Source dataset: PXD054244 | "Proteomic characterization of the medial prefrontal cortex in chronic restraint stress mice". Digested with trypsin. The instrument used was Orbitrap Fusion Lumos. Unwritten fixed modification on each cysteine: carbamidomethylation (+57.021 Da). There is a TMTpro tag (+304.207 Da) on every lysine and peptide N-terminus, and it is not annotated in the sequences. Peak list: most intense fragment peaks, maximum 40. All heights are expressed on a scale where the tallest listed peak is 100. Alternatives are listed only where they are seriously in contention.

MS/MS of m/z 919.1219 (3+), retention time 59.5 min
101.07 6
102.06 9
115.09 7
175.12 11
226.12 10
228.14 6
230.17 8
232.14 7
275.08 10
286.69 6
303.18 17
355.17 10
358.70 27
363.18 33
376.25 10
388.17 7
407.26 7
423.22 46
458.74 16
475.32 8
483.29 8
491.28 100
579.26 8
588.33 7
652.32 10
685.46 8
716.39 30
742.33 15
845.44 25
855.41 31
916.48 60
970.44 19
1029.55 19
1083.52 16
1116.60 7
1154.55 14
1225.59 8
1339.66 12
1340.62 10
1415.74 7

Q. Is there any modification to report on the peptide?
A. The answer is no.

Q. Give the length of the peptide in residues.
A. 22 residues in total.

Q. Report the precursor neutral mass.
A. (m/z − 1.00728) × 3 = 2754.344 Da.

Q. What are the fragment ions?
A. immonium Q 101.07 | immonium E 102.06 | y1 175.12 | internal PQ 226.12 | internal IN 228.14 | y2 232.14 | internal NC 275.08 | y3 363.18 | b1 376.25 | internal INC 388.17 | b2 491.28 | y5 579.26 | b3 588.33 | b4 716.39 | y6 742.33 | b5 845.44 | y7 855.41 | b6 916.48 | y8 970.44 | b7 1029.55 | y9 1083.52 | y10 1154.55 | y11 1225.59

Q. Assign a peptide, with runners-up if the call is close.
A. ADPQEAINCLNAAIDIYTDMGR
Probability correct: 0.99

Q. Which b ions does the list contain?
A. b1, b2, b3, b4, b5, b6 and b7.

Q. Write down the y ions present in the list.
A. y1, y2, y3, y5, y6, y7, y8, y9, y10 and y11.

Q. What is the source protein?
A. Beta-soluble NSF attachment protein (Napb, P28663), residues 95 to 116.